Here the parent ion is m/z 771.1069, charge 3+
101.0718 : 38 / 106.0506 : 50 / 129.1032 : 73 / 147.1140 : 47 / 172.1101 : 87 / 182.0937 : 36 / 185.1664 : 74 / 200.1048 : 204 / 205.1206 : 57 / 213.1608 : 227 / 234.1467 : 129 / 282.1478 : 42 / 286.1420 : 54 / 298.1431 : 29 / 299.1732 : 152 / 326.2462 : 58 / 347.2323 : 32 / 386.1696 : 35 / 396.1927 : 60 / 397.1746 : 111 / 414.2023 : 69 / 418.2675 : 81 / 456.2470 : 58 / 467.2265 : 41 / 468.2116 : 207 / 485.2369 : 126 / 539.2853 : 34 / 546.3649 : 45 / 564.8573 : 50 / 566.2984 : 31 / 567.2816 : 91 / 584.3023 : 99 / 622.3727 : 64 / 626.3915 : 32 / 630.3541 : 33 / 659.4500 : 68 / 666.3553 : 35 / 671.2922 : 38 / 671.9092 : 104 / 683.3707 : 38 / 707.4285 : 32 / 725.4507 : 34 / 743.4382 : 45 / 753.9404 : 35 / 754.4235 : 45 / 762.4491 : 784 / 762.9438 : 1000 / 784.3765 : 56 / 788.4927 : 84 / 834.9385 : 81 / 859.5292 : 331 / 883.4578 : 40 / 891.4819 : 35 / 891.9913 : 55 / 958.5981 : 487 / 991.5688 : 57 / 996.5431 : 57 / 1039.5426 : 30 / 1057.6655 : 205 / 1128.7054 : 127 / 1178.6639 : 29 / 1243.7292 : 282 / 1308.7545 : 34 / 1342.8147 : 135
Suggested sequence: VIIPAEMQNIAAISATLKEIVS, 0.60
Measured neutral mass: 2310.299 Da
Fragment annotation: 101.0718 immonium Q, 106.0506 y1, 185.1664 a2, 205.1206 y2, 213.1608 b2, 326.2462 b3, 754.4235 b7

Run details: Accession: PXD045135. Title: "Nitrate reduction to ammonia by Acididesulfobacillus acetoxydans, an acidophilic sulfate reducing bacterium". Sample source (organism): Acididesulfobacillus acetoxydans. Conditions of this sample: strain: DSM 29876; material: cells; medium: anoxic basal medium with glycerol and yeast extract; time: mid-exponential phase; treatment: nitrate as electron acceptor (20 mM nitrate). Proteolysis was carried out with trypsin. Peptides were fragmented with HCD and the spectra were recorded on Orbitrap Exploris 480.